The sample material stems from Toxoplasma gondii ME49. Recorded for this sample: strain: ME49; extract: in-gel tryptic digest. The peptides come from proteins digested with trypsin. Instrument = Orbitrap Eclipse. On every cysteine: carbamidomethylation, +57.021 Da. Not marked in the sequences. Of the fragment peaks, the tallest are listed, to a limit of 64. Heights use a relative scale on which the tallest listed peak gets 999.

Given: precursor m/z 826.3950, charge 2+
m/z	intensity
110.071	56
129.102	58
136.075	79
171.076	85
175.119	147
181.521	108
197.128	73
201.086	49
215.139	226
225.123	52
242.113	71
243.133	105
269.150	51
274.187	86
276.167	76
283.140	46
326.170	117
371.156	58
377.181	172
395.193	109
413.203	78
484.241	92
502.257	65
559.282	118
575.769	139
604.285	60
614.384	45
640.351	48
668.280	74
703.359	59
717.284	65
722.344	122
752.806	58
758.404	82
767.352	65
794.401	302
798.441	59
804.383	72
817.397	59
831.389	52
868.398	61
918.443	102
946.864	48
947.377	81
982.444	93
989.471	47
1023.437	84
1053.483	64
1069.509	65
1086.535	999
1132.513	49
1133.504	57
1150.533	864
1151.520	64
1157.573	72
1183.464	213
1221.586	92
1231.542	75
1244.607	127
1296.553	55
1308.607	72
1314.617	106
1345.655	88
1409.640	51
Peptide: EITSAPANTVQSM(+15.99)MR (prob. 0.50) / EITSAPANTVQSMM(+15.99)R (prob. 0.45)
The peaks do not settle the modification site.
Source protein: Rhoptry metalloprotease toxolysin TLN1 (TLN1, S8G9G0) | Residues: 539-553 | Organism: Toxoplasma gondii | Neutral mass: 1650.775 Da
Explained peaks for the first candidate:
y1 175.119
a2 215.139
b2-H2O 225.123
b2 243.133
internal PAN 283.140
b3-H2O 326.170
b4-H2O 413.203
b5-H2O 484.241
b5 502.257
y10^2 575.769
y5-CH4SO 604.285
y5 668.280
y6 767.352
p-H2O^2 817.397
y7 868.398
y8-CH4SO 918.443
y8 982.444
y9 1053.483
y10-CH4SO 1086.535
y10-H2O 1132.513
y10-NH3 1133.504
y10 1150.533
y11-CH4SO 1157.573
y11 1221.586
y12-CH4SO 1244.607
y12 1308.607
y13-CH4SO 1345.655
y13 1409.640